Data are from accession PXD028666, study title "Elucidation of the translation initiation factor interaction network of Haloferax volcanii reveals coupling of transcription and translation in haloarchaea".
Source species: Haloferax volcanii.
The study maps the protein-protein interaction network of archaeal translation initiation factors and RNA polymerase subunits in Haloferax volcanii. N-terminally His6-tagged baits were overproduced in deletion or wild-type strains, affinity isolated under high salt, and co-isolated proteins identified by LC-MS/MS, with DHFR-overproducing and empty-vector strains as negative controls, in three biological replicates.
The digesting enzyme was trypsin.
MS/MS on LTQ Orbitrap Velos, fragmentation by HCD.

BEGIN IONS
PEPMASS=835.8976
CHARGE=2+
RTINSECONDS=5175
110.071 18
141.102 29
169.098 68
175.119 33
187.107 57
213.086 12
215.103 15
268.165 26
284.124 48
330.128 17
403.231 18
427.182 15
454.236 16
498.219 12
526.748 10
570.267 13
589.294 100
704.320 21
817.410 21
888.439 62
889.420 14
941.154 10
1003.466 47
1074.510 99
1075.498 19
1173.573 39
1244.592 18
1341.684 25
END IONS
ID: DVDPAVADALDGEVER (prob. 99%)
Molecular formula: C69H111N19O29
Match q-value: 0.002
Precursor neutral mass: 1669.781 Da
Order not shown by the fragments: D1-V2, G12-E13, V14-E15
Annotation: 589.294 is y5, 1074.510 is y10, 169.098 is int PA, 888.439 is y8, 187.107 is a2, 284.124 is int DPA, 1003.466 is y9, 1173.573 is y11, 175.119 is y1, 141.102 is int PA-CO, 268.165 is int PAV, 704.320 is y6, 817.410 is y7, 403.231 is y3, 330.128 is b3, 427.182 is b4, 215.103 is b2, 498.219 is b5, 213.086 is int DP